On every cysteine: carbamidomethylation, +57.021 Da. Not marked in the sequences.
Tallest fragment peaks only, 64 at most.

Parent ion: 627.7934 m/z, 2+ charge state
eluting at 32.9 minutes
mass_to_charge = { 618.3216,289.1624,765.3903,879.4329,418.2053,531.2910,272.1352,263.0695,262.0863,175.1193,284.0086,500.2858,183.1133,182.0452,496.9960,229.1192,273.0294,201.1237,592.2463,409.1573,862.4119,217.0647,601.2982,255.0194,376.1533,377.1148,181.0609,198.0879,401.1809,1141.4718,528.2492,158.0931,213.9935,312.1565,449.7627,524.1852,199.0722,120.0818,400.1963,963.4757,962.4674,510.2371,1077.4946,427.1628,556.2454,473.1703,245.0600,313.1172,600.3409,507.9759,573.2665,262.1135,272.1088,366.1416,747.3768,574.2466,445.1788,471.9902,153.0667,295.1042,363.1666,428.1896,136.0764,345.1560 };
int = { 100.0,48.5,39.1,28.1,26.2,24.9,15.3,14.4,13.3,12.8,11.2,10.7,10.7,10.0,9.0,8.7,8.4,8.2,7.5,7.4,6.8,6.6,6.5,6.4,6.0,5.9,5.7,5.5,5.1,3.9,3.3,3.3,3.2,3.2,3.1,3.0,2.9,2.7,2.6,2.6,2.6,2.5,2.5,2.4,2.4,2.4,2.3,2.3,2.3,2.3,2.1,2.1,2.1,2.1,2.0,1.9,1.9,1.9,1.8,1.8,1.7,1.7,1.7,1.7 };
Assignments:
* 175.1193 = y1
* 289.1624 = y2
* 418.2053 = y3
* 531.2910 = y4
* 618.3216 = y5
* 765.3903 = y6
* 879.4329 = y7
* 229.1192 = b2
* 376.1533 = b3
* 158.0931 = y1-17
* 272.1352 = y2-17
* 400.1963 = y3-18
* 401.1809 = y3-17
* 601.2982 = y5-17
* 747.3768 = y6-18
* 862.4119 = y7-17
* 962.4674 = y8-64
* 1077.4946 = y9-64
* 312.1565 = b3-64
* 473.1703 = b4-17
* 573.2665 = b5-64
* 201.1237 = a2
* 262.0863 = int(M(+15.99)N)
* 263.0695 = int(DM(+15.99))
* 377.1148 = int(DM(+15.99)N)
* 409.1573 = int(M(+15.99)NF)
* 524.1852 = int(DM(+15.99)NF)
* 120.0818 = Imm-F
* 963.4757 = y8-64 13C
First choice: LDM(+15.99)NFSLENR [99%]
Molecular formula: C52H83N15O19S
Calculated monoisotopic mass: 1253.5710 Da
Mass error: +1.0 ppm
Explained intensity: 73%
Protein match: Zinc finger protein 449 (ZNF449, Q6P9G9)
Species: Homo sapiens
Neutral mass: 1253.572 Da
Order taken from the database: L1-D2

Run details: Organism: Homo sapiens. Enzymatic digestion was performed using trypsin. The technique used to fragment the peptides was HCD.